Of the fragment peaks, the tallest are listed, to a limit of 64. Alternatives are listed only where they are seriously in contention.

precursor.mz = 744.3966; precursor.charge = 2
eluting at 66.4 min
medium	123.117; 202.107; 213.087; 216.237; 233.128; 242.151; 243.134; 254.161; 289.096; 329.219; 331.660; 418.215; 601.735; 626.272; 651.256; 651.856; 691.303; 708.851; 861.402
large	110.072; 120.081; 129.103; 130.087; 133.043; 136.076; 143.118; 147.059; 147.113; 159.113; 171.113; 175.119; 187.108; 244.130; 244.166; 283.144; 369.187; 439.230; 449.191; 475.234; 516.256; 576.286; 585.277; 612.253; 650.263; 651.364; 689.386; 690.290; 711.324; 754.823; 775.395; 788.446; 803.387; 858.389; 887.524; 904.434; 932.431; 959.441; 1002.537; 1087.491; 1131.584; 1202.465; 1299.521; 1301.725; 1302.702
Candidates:
#1 SVGLEDVVLHYTR, confident, 99%
Protein match: Fe2OG dioxygenase domain-containing protein (Esi_0148_0058, D8LFE8); Measured neutral mass: 1486.779 Da; Stretches of unproven order: S1-V2, Y11-T12
Assigned peaks:
175.119,y1
439.230,y3
576.286,y4
689.386,y5
788.446,y6
887.524,y7
1002.537,y8
1131.584,y9
187.108,b2
244.130,b3
159.113,a2
110.072,immonium H
136.076,immonium Y

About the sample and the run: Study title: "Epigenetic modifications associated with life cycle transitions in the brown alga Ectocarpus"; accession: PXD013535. Sampled organism(s): Ectocarpus siliculosus. Sample details: strain: Ec32; material: histones from isolated nuclei; extract: acid-extracted histones, SDS-PAGE gel band, protease digest. enzyme=trypsin. Run on Q Exactive HF-X, fragmented with HCD.